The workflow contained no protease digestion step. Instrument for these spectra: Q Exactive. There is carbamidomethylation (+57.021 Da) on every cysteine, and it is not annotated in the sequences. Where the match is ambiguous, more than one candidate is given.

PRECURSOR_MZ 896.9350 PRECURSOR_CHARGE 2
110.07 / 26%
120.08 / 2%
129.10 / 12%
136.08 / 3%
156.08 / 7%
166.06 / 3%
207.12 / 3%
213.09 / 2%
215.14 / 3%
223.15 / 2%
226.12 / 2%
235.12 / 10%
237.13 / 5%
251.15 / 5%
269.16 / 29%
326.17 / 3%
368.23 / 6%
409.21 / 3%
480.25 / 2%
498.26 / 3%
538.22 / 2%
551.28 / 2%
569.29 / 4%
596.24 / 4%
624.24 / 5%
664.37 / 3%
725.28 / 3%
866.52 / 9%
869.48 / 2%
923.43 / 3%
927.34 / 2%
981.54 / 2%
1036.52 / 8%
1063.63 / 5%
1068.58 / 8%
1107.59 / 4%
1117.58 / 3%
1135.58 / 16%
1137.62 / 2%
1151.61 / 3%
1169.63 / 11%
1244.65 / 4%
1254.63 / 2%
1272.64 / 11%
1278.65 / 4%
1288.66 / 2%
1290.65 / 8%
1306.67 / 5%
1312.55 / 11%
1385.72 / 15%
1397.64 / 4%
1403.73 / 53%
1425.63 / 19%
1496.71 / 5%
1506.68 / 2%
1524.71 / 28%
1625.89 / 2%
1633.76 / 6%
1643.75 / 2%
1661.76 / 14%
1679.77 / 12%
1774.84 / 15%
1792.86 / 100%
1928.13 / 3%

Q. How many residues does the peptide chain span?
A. The peptide is 16 residues long.

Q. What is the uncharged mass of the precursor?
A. (m/z − 1.00728) × 2 = 1791.855 Da.

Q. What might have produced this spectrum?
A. [Gln->pyro-Glu]-QYDPHTSDGRTAIVHL
ID confidence: 0.99

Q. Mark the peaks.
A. {"imm H": 110.07, "imm Y": 136.08, "PH-CO internal": 207.12, "DP internal": 213.09, "PH internal": 235.12, "VH internal": 237.13, "y2-H2O+": 251.15, "y2+": 269.16, "y3+": 368.23, "PHTSD internal": 538.22, "a5+": 596.24, "b5+": 624.24, "b6+": 725.28, "y8+": 866.52, "b8+": 927.34, "y9+": 981.54, "y10+": 1068.58, "y11-H2O+": 1151.61, "y11+": 1169.63, "y12-H2O+": 1288.66, "y12+": 1306.67, "b12+": 1312.55, "y13-H2O+": 1385.72, "a13+": 1397.64, "y13+": 1403.73, "b13+": 1425.63, "a14+": 1496.71, "b14-H2O+": 1506.68, "b14+": 1524.71, "a15+": 1633.76, "b15-H2O+": 1643.75, "b15+": 1661.76, "precursor+": 1792.86}

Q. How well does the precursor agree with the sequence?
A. The deviation from the calculated m/z of 896.9343 is +0.8 ppm.

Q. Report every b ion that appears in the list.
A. b5, b6, b8, b12, b13, b14 and b15.

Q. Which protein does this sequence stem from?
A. Pancreatic alpha-amylase 2a5 (Amy2a5, P00688), residues 16 to 31 (shared; other genes: 3).